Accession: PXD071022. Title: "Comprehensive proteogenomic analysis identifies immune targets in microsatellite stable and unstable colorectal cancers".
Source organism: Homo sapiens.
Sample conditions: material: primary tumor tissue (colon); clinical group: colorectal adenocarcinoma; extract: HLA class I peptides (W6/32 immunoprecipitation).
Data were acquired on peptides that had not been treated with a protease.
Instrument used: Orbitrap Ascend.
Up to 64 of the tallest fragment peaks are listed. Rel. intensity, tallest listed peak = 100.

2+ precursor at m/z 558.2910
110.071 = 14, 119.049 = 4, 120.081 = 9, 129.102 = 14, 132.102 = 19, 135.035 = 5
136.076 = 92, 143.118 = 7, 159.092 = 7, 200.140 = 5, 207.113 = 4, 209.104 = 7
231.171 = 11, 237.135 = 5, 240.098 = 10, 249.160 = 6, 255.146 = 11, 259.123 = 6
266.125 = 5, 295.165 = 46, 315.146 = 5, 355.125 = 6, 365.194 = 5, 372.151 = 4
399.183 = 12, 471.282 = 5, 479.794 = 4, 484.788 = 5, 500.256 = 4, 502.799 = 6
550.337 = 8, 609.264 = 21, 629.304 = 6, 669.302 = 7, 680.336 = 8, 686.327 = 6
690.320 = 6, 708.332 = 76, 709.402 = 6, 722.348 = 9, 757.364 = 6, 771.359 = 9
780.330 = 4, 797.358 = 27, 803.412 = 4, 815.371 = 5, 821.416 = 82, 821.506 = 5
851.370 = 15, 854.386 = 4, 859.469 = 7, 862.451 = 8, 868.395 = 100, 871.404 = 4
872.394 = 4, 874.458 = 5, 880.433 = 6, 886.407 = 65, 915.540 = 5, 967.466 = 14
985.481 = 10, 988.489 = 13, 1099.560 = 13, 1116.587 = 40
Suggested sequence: VHQEDVIYL - secure, 99%
Molecular formula: C51H78N12O16; Calculated mass: 1114.5659 Da; Precursor error: +1.4 ppm; Explained intensity: 40%; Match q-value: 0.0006; From protein: Long-chain fatty acid transport protein 3 (SLC27A3, Q5K4L6); Protein positions: 317-325; Taxon: Homo sapiens; Measured neutral mass: 1114.567 Da; Order not shown by the fragments: V1-H2, E4-D5
Fragment matches: 110.071 is immonium H | 132.102 is y1 | 136.076 is immonium Y | 237.135 is b2 | 266.125 is int. HQ | 295.165 is y2 | 365.194 is b3 | 609.264 is b5 | 680.336 is a6 | 690.320 is b6-18 | 708.332 is b6 | 803.412 is b7-18 | 821.416 is b7